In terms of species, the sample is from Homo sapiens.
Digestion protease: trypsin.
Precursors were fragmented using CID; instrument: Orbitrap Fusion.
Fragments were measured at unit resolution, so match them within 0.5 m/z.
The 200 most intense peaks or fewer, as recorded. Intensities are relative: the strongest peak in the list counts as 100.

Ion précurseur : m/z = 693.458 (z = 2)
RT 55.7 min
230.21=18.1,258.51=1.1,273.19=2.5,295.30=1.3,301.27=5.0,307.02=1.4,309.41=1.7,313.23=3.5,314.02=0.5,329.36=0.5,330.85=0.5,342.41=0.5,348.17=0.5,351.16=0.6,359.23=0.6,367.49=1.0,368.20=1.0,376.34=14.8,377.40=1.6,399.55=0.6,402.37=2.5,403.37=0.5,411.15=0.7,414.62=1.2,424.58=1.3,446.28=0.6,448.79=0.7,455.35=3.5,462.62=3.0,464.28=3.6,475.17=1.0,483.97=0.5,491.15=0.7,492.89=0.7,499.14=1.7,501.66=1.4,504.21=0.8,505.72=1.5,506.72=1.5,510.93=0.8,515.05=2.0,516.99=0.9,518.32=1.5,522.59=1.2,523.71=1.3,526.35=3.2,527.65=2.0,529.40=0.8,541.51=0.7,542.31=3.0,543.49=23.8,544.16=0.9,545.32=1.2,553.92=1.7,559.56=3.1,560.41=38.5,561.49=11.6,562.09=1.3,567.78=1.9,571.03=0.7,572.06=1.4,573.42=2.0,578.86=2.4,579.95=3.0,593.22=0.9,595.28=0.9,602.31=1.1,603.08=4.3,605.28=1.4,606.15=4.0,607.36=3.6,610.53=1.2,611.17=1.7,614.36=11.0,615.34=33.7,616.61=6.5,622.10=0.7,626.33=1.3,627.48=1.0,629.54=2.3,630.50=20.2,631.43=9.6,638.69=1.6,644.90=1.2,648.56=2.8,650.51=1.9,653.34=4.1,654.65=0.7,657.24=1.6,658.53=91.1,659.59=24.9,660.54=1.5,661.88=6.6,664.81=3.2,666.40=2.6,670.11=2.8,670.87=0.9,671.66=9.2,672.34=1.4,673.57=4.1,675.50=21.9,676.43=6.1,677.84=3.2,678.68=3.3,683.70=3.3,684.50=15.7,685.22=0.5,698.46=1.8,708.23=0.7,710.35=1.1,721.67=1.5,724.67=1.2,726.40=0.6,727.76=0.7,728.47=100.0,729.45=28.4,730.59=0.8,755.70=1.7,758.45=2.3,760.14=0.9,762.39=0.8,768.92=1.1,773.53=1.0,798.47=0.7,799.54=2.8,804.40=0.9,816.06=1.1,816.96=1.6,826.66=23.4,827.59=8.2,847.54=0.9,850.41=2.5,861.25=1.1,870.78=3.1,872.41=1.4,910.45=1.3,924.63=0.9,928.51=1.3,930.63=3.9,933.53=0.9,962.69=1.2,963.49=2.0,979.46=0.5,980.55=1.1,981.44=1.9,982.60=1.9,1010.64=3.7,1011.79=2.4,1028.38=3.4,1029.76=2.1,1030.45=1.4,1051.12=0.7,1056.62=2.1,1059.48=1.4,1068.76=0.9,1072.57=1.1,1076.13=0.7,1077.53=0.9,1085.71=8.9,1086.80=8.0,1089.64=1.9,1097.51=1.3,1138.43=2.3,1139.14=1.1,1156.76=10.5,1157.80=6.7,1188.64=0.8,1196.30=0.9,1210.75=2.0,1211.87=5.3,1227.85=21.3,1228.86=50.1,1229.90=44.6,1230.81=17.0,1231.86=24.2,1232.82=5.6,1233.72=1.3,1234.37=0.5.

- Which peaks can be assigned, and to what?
  * 273.19 = a1
* 301.27 = b1
* 376.34 = y1
* 377.40 = y1 isotope
* 542.31 = y3-H2O
* 543.49 = y6²⁺
* 560.41 = y3
* 561.49 = y3 isotope
* 614.36 = y4-NH3
* 630.50 = a2
* 631.43 = y4
* 658.53 = b2
* 659.59 = b2 isotope
* 684.50 = prec-H2O²⁺
* 728.47 = y5
* 729.45 = y5 isotope
* 826.66 = b4
* 827.59 = b4 isotope
* 1010.64 = b6
* 1011.79 = b6 isotope
* 1085.71 = y6

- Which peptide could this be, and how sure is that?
  (tmt)-AK(tmt)PAPSK(tmt)
P(correct): 0.98

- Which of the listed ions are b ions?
  b1, b2, b4 and b6.

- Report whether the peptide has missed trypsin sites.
  Count: 0.